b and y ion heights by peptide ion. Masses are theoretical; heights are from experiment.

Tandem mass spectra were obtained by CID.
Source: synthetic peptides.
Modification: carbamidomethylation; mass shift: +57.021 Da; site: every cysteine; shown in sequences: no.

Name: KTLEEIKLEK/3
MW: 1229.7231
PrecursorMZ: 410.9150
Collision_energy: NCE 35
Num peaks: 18
147.113 5 y1+
195.123 2 y3++
259.171 3 y4++
315.713 75 y5++
380.234 5 y6++
389.239 11 y3+
444.755 3 y7++
472.277 2 b4+
478.295 1 b8++
501.298 22 y8++
517.334 7 y4+
542.816 23 b9++
551.821 100 y9++
601.319 11 b5+
630.419 2 y5+
714.403 3 b6+
759.461 2 y6+
888.504 5 y7+

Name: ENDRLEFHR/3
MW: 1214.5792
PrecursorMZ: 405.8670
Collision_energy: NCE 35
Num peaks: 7
175.119 17 y1+
230.127 67 y3++
312.178 33 y2+
429.241 33 y6++
459.246 100 y3+
486.754 33 y7++
588.289 17 y4+

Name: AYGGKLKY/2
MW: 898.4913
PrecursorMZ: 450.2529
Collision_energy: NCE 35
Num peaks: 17
182.081 28 y1+
235.108 21 b2+
292.129 4 b3+
304.692 2 y5++
310.176 6 y2+
333.203 15 y6++
349.151 2 b4+
359.716 11 b7++
414.734 24 y7++
423.260 10 y3+
477.246 4 b5+
551.355 2 y4+
590.330 9 b6+
608.377 7 y5+
665.398 100 y6+
718.425 33 b7+
828.461 2 y7+

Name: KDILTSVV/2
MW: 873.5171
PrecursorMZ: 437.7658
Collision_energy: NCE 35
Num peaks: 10
217.155 4 y2+
304.187 15 y3+
357.213 5 b3+
379.226 38 b7++
405.234 16 y4+
470.297 16 b4+
518.318 3 y5+
571.345 28 b5+
658.377 10 b6+
757.445 100 b7+

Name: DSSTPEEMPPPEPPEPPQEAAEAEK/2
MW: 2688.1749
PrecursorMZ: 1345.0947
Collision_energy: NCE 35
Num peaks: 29
547.272 1 y5+
618.309 2 y6+
696.836 4 y13++
746.284 1 b7+
747.352 2 y7+
858.410 6 y16++
877.324 15 b8+
906.936 61 y17++
972.463 11 y9+
974.377 4 b9+
1036.978 2 y19++
1069.516 43 y10+
1071.430 2 b10+
1150.025 38 y21++
1198.559 2 y11+
1200.549 3 y22++
1244.065 2 y23++
1287.581 2 y24++
1295.611 3 y12+
1297.525 35 b12+
1392.664 100 y13+
1521.707 1 y14+
1618.760 7 y15+
1620.673 14 b15+
1715.812 18 y16+
1717.726 1 b16+
1812.865 100 y17+
1814.779 5 b17+
1943.906 3 y18+

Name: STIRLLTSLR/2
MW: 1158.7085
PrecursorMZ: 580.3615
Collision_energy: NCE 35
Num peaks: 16
175.119 14 y1+
189.087 1 b2+
288.203 4 y2+
375.235 9 y3+
429.780 3 y7++
458.272 13 b4+
476.283 19 y4+
486.322 9 y8++
493.306 2 b9++
571.356 100 b5+
589.367 19 y5+
684.440 13 b6+
702.451 33 y6+
785.488 8 b7+
872.520 12 b8+
985.604 26 b9+

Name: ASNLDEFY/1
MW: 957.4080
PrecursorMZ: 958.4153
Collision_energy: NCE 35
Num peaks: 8
386.203 3 b4+
501.230 7 b5+
573.219 1 y4+
630.273 25 b6+
686.303 3 y5+
777.341 100 b7+
800.346 4 y6+
887.378 2 y7+

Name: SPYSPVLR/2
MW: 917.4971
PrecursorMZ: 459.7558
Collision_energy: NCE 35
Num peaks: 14
175.119 4 y1+
185.092 20 b2+
242.666 23 y4++
288.203 4 y2+
348.155 25 b3+
367.713 27 y6++
387.271 3 y3+
416.240 87 y7++
435.187 35 b4+
484.324 100 y4+
571.356 73 y5+
631.309 1 b6+
734.420 75 y6+
744.393 4 b7+

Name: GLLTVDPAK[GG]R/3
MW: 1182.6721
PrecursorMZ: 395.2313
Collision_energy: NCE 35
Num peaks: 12
171.113 10 b2+
284.197 6 b3+
293.177 42 y4++
350.690 3 y5++
385.245 4 b4+
417.257 3 y2+
450.749 37 y7++
507.291 100 y8++
563.833 3 y9++
585.347 3 y4+
599.340 4 b6+
700.374 2 y5+

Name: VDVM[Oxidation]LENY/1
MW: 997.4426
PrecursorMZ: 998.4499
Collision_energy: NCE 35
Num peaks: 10
296.124 2 y2+
425.167 3 y3+
461.206 12 b4+
538.251 7 y4+
574.291 36 b5+
685.286 25 y5+
703.333 80 b6+
784.355 11 y6+
817.376 100 b7+
899.382 6 y7+

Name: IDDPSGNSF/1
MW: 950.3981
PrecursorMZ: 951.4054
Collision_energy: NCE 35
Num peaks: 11
344.145 2 b3+
424.183 4 y4+
441.198 2 b4+
511.215 2 y5+
528.230 10 b5+
585.251 12 b6+
608.267 98 y6+
699.294 88 b7+
723.294 58 y7+
786.326 100 b8+
838.321 2 y8+

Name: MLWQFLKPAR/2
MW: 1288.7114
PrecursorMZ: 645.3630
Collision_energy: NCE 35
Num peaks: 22
245.132 5 b2+
246.156 2 y2+
343.209 52 y3+
366.232 3 y6++
430.261 8 y7++
431.211 9 b3+
471.304 42 y4+
474.262 3 b7++
523.301 100 y8++
558.307 10 b9++
559.270 13 b4+
579.843 19 y9++
584.388 43 y5+
706.338 15 b5+
731.456 54 y6+
819.422 20 b6+
859.515 38 y7+
947.517 4 b7+
1044.570 1 b8+
1045.594 21 y8+
1115.607 5 b9+
1158.678 3 y9+

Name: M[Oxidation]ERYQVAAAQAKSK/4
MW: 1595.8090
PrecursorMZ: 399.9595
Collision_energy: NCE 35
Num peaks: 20
258.820 8 y8+++
291.843 8 y9+++
316.690 15 y6++
352.208 46 y7++
362.658 42 b5++
387.727 100 y8++
412.192 15 b6++
433.277 15 y4+
437.261 81 y9++
440.918 31 y12+++
447.711 4 b7++
483.229 8 b8++
484.242 23 b13+++
501.291 4 y10++
518.748 4 b9++
561.336 4 y5+
596.250 4 b4+
632.373 12 y6+
724.308 12 b5+
725.394 4 y13++